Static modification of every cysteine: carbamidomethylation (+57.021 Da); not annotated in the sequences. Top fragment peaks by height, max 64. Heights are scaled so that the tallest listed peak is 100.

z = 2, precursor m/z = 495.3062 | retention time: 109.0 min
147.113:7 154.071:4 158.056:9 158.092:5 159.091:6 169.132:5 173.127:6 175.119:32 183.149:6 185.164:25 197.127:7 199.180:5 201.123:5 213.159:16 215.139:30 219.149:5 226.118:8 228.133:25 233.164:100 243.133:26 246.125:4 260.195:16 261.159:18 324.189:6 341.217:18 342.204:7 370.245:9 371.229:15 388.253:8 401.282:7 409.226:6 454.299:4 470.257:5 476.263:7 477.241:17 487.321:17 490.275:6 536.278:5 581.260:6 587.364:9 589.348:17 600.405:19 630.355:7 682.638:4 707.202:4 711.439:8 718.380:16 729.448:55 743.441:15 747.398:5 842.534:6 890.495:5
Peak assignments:
147.11 y(1)
260.20 y(2)
388.25 y(3)
487.32 y(4)
600.41 y(5)
729.45 y(6)
842.53 y(7)
261.16 b(2)
370.25 y(3)-H2O
371.23 y(3)-NH3
711.44 y(6)-H2O
233.16 a(2)
324.19 int(ELV-H2O)
341.22 int(LVQ)
342.20 int(ELV)
454.30 int(LVQL)
470.26 int(ELVQ)
Potential peptides:
* FLELVQLK: 99%
Elemental formula: C48H80N10O12
Monoisotopic mass: 988.5957 Da
Precursor mass error: +2.1 ppm
Intensity explained: 47%
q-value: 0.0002
Organism: Homo sapiens
Neutral mass: 988.598 Da

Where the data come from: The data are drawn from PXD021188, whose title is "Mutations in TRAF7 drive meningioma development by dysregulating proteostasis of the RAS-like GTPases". Source organism: Homo sapiens. Sample details: material: primary meningeal cells; extract: tryptic digest, total proteome. Protein cleavage by trypsin. The instrument in this experiment was Q Exactive HF.